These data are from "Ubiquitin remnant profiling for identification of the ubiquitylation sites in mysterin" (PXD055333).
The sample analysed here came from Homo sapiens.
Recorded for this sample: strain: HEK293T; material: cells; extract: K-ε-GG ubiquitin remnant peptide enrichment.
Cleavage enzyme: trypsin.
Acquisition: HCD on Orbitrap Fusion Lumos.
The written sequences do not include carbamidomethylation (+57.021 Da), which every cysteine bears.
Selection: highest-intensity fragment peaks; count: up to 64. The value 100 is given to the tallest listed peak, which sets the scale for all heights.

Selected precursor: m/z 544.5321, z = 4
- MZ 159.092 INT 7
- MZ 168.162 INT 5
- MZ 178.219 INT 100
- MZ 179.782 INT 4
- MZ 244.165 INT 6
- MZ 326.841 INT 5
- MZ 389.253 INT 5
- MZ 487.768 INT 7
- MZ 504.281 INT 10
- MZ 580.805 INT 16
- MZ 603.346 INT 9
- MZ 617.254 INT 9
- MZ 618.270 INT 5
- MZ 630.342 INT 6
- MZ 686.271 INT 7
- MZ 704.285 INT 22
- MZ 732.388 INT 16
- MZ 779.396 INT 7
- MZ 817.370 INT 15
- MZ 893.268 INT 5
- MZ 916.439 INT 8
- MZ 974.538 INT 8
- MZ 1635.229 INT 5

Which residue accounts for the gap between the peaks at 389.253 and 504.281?
Observed difference: 115.028. Matching residue: aspartate (D). Residue mass: 115.027.

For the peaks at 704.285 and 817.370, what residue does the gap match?
Difference 113.085, in line with leucine or isoleucine (L/I) (residue mass 113.084).

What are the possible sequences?
RTEDDSLVVWK(gg)EVDLTR, probability 0.99

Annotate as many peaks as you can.
389.253 = y3, 504.281 = y4, 603.346 = y5, 732.388 = y6, 974.538 = y7, 487.768 = y7^2+, 580.805 = y8^2+, 630.342 = y9^2+, 617.254 = b5, 704.285 = b6, 817.370 = b7, 916.439 = b8, 686.271 = b6-H2O, 159.092 = imm. W